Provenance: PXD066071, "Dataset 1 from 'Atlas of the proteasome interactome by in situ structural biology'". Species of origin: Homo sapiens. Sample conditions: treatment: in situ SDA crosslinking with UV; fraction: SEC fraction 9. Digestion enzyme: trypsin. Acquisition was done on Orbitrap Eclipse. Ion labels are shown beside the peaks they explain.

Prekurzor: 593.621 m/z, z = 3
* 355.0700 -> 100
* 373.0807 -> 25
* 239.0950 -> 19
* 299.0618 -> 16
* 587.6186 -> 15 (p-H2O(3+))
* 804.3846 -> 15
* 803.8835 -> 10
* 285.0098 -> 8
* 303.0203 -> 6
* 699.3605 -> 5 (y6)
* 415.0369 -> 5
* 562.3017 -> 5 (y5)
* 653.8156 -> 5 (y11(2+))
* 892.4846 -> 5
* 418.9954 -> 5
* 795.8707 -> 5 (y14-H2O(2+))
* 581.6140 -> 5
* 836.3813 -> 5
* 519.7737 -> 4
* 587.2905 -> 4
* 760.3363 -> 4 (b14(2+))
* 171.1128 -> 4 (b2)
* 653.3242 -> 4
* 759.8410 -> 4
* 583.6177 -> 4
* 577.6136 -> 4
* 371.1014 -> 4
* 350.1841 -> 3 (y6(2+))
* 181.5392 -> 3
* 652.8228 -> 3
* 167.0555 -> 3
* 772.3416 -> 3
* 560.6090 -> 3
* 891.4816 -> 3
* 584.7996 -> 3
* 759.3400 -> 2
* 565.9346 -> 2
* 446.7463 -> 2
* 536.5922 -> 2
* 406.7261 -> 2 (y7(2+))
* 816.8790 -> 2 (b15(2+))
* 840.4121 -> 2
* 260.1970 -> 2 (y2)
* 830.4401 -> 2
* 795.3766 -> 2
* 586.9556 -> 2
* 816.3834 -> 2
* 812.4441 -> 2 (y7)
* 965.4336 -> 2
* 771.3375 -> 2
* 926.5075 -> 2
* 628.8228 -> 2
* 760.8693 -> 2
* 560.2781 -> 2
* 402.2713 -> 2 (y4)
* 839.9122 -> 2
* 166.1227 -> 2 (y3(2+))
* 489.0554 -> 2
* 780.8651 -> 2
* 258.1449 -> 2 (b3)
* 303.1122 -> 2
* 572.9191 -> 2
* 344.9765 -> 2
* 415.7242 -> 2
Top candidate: GISSQPFPELHC[Carbamidomethyl]AALK plus an aluminium ion in place of three protons (+23.958 Da), site not determined
ID confidence: 90%
Also possible: none found
Protein match: 26S proteasome non-ATPase regulatory subunit 5 (PSMD5, Q16401) | Precursor neutral mass: 1777.841 Da